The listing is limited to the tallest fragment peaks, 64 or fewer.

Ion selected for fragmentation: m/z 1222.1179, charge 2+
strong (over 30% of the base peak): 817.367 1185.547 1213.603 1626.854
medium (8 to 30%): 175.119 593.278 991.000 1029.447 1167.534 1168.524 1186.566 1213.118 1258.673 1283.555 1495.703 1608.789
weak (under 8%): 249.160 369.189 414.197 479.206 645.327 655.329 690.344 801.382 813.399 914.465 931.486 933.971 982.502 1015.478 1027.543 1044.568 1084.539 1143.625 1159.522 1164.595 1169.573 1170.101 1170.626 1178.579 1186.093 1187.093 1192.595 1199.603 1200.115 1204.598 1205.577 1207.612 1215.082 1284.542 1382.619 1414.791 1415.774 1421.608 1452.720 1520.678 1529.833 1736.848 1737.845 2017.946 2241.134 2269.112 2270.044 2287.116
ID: YIGENLQLLVDRPDGTYC[Propionamide]FR
Match confidence: 0.75
Labelled peaks: 817.367 (y6), 1626.854 (b14), 1213.603 (p-NH3 2+), 1185.547 (y9), 1029.447 (y8), 175.119 (y1), 1213.118 (p-H2O 2+), 991.000 (y16 2+), 1258.673 (b11), 1167.534 (y9-H2O), 1168.524 (y9-NH3), 1283.555 (y10-NH3), 1495.703 (y12-NH3), 1608.789 (y13-NH3), 1382.619 (y11-NH3), 1414.791 (b12), 914.465 (b8-NH3), 2269.112 (b19), 931.486 (b8), 1737.845 (y14-NH3 isotope), 249.160 (a2), 801.382 (b7-NH3), 1736.848 (y14-NH3), 690.344 (b6), 1143.625 (b10), 1044.568 (b9), 813.399 (y13 2+), 369.189 (internal DRP), 933.971 (y15 2+), 982.502 (y16-NH3 2+), 414.197 (internal IGEN), 479.206 (y3-NH3), 1027.543 (b9-NH3)

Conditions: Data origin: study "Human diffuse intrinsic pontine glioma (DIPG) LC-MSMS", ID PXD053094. The sample was prepared from Homo sapiens. Conditions of this sample: material: anti-Flag immunoprecipitate from whole-cell lysate; extract: Flag affinity pull-down, SDS-PAGE gel bands. Proteins were digested with trypsin. Acquired on Q Exactive HF with HCD.